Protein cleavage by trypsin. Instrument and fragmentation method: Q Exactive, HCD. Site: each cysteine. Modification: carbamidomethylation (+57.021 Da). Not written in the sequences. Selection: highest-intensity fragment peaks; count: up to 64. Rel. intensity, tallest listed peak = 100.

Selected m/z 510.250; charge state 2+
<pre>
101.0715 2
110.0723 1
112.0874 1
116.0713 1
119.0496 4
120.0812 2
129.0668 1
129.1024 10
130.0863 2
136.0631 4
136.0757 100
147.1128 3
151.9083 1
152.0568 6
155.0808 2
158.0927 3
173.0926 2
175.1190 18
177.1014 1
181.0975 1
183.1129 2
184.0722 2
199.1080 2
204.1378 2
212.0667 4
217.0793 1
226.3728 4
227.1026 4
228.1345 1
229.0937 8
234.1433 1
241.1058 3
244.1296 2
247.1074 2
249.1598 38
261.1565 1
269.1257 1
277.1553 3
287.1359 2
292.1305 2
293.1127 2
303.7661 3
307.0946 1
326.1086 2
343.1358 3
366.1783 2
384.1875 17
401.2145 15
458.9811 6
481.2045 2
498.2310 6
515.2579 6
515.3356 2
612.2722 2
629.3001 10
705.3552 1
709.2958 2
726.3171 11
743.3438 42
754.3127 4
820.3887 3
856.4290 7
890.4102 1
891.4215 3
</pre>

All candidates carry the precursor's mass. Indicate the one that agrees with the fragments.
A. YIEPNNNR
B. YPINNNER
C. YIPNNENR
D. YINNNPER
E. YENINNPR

D, peptide YINNNPER.

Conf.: secure
Peak labels:
ion	m/z
immonium R-NH3	112.09
immonium Y	136.08
y1-NH3+	158.09
y1+	175.12
internal PE-CO	199.11
internal PE	227.10
internal IN	228.13
internal NN	229.09
a2+	249.16
b2+	277.16
y2-NH3+	287.14
internal NNN	343.14
y3-NH3+	384.19
y3+	401.21
y4-NH3+	498.23
y4+	515.26
y5-NH3+	612.27
y5+	629.30
y6-NH3+	726.32
y6+	743.34
y7+	856.43